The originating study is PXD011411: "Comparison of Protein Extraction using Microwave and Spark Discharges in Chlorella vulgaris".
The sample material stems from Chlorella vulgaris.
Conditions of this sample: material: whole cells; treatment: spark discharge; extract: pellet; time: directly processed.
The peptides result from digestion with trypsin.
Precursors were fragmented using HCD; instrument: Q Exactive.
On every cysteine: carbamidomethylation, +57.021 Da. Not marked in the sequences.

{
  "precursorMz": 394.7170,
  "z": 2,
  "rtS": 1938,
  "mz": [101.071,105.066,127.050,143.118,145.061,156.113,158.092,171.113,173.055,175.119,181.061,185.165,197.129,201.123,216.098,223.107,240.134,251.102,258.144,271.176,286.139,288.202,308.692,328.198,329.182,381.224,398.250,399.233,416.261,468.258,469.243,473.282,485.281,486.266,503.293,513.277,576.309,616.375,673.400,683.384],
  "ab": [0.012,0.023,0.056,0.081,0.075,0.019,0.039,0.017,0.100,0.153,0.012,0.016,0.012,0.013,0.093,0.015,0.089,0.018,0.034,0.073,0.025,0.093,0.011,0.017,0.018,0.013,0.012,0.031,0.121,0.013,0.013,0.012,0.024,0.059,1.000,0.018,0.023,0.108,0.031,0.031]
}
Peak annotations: 175.119 [y1 +R], 288.202 [y2 +I], 416.261 [y3 +Q], 503.293 [y4 +S], 616.375 [y5 +L], 308.692 [y5^2], 673.400 [y6 +G], 173.055 [b2 +DG], 286.139 [b3 +L], 158.092 [y1-NH3], 271.176 [y2-NH3], 398.250 [y3-H2O], 399.233 [y3-NH3], 485.281 [y4-H2O], 486.266 [y4-NH3], 328.198 [y6-H2O^2], 145.061 [a2], 258.144 [a3], 143.118 [internal GL-CO], 171.113 [internal GL], 201.123 [internal LS], 216.098 [internal SQ], 329.182 [internal LSQ], 101.071 [imm(Q)]
Best candidate: DGLSQIR, probability 99%
PTMs: none; Calculated mass: 787.4188 Da; Precursor error: +0.8 ppm; Species: Chlorella vulgaris; Residues the ladder does not order: none